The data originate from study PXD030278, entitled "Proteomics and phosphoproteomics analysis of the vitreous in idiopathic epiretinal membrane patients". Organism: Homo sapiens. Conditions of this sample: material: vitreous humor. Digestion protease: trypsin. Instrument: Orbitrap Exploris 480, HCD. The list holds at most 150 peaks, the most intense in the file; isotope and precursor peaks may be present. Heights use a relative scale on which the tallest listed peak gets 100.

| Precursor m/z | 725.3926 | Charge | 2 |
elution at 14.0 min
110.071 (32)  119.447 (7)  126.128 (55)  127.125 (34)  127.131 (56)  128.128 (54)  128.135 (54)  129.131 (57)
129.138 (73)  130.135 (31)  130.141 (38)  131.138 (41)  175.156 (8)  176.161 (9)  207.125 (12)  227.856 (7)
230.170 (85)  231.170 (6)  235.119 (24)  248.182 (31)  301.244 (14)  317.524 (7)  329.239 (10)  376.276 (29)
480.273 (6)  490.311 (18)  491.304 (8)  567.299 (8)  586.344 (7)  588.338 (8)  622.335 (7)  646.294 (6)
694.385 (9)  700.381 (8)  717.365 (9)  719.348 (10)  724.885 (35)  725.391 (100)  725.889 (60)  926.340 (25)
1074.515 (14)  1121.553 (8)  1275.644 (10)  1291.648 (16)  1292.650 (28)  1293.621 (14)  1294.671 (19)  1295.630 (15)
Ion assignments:
126.128: reporter
127.125: reporter
127.131: reporter
128.128: reporter
128.135: reporter
129.131: reporter
129.138: reporter
130.135: reporter
130.141: reporter
131.138: reporter
230.170: tag ion
301.244: a1
329.239: b1
376.276: y1
491.304: y2
586.344: b3
622.335: y3
700.381: b4
725.391: precursor++
725.889: precursor++ M+1
1074.515: b7
1121.553: y7
Peptide: (tmt)-VQENQMDK(tmt)
How sure: near certain, 99%
Calculated monoisotopic mass: 1448.7699 Da
Mass error: +0.5 ppm
Intensity explained: 69%
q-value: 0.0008
From protein: Secretogranin-1 (CHGB, P05060)
Position in protein: 448-455